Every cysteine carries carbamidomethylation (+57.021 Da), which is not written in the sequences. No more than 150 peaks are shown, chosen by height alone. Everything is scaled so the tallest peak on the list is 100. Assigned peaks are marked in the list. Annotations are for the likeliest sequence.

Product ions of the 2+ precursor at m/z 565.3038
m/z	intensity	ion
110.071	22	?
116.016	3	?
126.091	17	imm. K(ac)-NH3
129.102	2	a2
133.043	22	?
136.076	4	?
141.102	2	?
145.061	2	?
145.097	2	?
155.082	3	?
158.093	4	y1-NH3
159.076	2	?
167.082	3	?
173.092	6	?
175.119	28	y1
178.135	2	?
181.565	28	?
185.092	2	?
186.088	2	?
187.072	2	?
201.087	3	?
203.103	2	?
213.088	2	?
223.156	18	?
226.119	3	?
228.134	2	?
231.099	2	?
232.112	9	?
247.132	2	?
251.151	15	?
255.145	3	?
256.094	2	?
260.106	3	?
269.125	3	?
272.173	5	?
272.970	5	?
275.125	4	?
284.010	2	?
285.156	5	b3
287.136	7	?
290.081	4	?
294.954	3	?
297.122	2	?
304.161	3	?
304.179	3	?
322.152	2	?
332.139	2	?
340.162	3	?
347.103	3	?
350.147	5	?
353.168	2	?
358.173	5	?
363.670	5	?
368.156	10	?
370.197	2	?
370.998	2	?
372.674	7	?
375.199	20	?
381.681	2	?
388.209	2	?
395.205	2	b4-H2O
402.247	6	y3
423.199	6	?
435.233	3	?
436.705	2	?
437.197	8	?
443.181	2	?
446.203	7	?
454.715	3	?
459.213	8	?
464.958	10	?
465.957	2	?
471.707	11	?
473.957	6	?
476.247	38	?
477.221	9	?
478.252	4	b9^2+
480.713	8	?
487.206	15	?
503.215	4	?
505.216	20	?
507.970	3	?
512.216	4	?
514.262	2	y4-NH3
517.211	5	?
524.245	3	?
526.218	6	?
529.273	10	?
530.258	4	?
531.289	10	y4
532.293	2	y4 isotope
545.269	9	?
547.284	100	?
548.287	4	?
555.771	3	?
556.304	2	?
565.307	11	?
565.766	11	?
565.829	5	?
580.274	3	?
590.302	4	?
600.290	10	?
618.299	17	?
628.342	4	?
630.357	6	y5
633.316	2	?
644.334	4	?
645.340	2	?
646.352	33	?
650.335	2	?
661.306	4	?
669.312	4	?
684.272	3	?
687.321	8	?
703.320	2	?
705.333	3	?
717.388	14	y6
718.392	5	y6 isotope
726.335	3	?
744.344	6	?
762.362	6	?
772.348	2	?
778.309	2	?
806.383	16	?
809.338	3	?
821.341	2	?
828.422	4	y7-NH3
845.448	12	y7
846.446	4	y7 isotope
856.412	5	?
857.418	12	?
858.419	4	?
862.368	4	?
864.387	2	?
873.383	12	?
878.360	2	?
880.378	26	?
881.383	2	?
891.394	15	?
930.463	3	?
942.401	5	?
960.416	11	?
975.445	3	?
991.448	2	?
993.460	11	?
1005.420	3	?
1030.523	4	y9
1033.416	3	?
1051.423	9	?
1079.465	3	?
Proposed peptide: VGQQSVEGK[Acetyl]R
Assignment confidence: 0.90
Other contenders: none close
Theoretical neutral mass: 1128.5887 Da | Precursor error: +3.8 ppm | Cleavages seen: 7 of 9 | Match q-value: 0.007 | Measured neutral mass: 1128.593 Da

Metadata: Species sampled: Saccharomyces cerevisiae. Sample conditions: material: cells; medium: medium lacking leucine and uracil. The enzyme used for digestion was trypsin. Mass spectrometer: Orbitrap Eclipse. Fragmentation method: HCD.